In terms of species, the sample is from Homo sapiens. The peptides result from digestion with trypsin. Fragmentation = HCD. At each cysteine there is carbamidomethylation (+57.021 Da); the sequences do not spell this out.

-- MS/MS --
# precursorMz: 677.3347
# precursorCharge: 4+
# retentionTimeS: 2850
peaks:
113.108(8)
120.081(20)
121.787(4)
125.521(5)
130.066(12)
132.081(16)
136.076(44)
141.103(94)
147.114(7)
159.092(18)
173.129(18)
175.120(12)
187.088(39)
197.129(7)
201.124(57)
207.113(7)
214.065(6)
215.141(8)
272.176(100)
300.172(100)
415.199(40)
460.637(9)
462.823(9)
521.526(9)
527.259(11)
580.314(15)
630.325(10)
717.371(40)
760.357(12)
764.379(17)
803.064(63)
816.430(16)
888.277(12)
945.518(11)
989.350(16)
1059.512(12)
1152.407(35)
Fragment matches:
175.12 → y1
580.31 → y4
717.37 → y5
764.38 → y18+++
300.17 → b2
415.20 → b3
272.18 → a2
197.13 → int PV
136.08 → immonium Y
159.09 → immonium W
Assignment: IWDLNMENRPVETYQVHEYLR with an M+1 precursor
Probability: 0.25
Next best: IWDLN(deam)MENRPVETYQVHEYLR (0.25); IWDLNMEN(deam)RPVETYQVHEYLR (0.20); IWDLNMENRPVETYQ(deam)VHEYLR (0.15)
Observed mass: 2705.310 Da (M+1 peak)